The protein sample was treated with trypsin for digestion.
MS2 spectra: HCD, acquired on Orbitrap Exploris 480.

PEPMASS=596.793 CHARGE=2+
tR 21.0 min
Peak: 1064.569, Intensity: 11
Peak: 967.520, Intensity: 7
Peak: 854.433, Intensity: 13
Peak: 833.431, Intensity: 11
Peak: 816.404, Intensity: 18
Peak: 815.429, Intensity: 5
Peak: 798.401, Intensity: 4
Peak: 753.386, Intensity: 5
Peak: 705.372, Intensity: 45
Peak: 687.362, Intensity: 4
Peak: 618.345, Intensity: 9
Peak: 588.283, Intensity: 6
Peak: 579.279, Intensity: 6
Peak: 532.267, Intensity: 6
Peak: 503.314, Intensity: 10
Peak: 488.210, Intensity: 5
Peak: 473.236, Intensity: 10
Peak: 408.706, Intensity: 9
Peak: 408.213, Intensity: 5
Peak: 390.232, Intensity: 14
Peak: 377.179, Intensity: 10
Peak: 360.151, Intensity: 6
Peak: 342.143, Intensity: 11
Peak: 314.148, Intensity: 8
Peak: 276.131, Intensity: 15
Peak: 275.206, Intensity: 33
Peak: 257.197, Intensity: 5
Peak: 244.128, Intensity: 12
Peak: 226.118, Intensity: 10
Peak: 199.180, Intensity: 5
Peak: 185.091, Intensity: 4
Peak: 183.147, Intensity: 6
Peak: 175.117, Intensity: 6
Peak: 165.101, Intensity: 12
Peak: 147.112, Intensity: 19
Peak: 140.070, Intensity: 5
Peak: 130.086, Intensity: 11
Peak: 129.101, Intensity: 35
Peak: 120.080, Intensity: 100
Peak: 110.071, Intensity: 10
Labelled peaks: 120.08 (F immonium), 705.37 (y6), 129.10 (y1-H2O), 275.21 (y2), 147.11 (y1), 816.40 (y7-NH3), 276.13 (int FQ), 390.23 (y3), 244.13 (int DK), 130.09 (y1-NH3), 833.43 (y7), 342.14 (b3-H2O), 503.31 (y4), 377.18 (int TFQ), 618.35 (y5), 408.71 (y7-NH3(2+)), 588.28 (prec-NH3(2+)), 532.27 (y9-H2O(2+)), 360.15 (b3), 408.21 (y7-H2O(2+)), 488.21 (b4), 815.43 (y7-H2O), 257.20 (y2-H2O), 687.36 (y6-H2O), 185.09 (a2)
Potential peptides:
1. [Glu->pyro-Glu]-ETFQSDIDKK: more likely than not
Measured neutral mass: 1191.571 Da